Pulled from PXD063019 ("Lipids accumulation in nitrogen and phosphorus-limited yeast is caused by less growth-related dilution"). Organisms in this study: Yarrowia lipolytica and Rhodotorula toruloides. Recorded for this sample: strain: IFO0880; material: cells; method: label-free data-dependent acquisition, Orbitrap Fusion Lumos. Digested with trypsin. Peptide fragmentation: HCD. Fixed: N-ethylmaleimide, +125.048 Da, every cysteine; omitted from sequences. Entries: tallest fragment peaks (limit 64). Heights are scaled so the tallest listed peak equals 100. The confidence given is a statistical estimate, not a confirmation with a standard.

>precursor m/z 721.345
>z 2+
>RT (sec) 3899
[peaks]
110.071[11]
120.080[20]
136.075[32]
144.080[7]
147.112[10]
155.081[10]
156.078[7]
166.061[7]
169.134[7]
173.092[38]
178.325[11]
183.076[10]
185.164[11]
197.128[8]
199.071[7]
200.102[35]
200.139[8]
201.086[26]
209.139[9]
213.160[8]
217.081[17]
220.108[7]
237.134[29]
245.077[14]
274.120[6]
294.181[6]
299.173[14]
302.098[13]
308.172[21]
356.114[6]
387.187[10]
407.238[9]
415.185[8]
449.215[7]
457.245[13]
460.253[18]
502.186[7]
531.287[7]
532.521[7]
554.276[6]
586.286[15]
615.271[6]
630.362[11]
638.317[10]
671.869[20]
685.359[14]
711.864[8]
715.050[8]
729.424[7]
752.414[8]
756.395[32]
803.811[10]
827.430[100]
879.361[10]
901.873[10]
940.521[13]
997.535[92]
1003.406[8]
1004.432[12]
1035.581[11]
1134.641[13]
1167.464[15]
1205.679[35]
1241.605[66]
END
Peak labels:
y1 +K	147.112
y2 +F	294.181
y3 +Y	457.245
y4 +E	586.286
y5 +V	685.359
y6 +A	756.395
y7 +A	827.430
y8 +I	940.521
y9 +G	997.535
y11 +DE	1241.605
b2 +AE	201.086
b5 +DEG	502.186
b6 +I	615.271
b2-H2O	183.076
a2	173.092
int(ED-CO)	217.081
int(ED)	245.077
int(DEG)	302.098
int(DEGI)	415.185
immonium F	120.080
immonium Y	136.075
Top candidate: AEDEGIAAVEYFK (0.99)
PTMs: none
Formula: C65H96N14O23
Matched intensity: 53%
Bond coverage: 10 of 12
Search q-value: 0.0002
Neutral mass: 1440.675 Da
Order taken from the database: A1-E2, D3-E4
Apparently also in the isolation window: VHAVFTEDLLVAK (2+, m/z 721.41): b2 237.134, b3 308.172, b4 407.238, y10 1134.641, y11 1205.679